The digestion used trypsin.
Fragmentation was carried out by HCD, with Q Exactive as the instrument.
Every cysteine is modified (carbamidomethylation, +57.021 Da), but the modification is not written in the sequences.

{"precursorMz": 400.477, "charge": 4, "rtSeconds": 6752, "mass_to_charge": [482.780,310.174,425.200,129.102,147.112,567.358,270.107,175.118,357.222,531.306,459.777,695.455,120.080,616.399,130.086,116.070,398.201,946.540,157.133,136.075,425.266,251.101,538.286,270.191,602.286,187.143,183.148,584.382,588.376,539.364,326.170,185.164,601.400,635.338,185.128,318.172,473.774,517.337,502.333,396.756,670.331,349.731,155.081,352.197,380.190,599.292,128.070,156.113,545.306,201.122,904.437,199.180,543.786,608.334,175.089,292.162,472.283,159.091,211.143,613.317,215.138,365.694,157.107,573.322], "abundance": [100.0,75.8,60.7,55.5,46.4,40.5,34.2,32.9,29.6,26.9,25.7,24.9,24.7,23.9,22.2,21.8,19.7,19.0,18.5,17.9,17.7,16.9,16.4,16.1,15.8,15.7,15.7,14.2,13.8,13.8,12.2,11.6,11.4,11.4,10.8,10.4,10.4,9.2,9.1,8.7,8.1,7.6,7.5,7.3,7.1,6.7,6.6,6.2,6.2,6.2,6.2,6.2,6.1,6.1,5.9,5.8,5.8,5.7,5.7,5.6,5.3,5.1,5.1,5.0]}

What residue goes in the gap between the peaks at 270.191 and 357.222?
The interval measures 87.031 and matches serine (S), residue mass 87.032.

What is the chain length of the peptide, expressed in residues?
A total of 14 residues.

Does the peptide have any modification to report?
None to report.

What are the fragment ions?
ion	m/z
y1 +K	147.112
y2 +Y	310.174
y3 +D	425.200
y4 +I	538.286
y5 +P	635.338
y5 2+	318.172
y8 +PGD	904.437
b2 +RL	270.191
b3 +S	357.222
b5 +PI	567.358
b6 +K	695.455
b7 2+ +P	396.756
b8 2+ +G	425.266
b9 2+ +D	482.780
b10 2+ +P	531.306
y1-H2O	129.102
y1-NH3	130.086
y2-H2O	292.162
b9-H2O	946.540
b9-H2O 2+	473.774
a5	539.364
int PG	155.081
int PI-CO	183.148
int LS	201.122
int PI	211.143
int PGD	270.107
int DPI	326.170
int KPGD	398.201
int PIKPGD	608.334
immonium Y	136.075

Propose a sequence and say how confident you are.
RLSPIKPGDPIDYK
Probability: 99%
Other contenders: none close

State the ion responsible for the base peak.
The peak at m/z 482.780 is the ion b9 2+, which here means the first 9 residues (RLSPIKPGD), charge 2+.

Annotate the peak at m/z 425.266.
Assignment for m/z 425.266: b8 2+, i.e. the first 8 residues (RLSPIKPG), charge 2+.

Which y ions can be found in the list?
y1, y2, y3, y4, y5 and y8.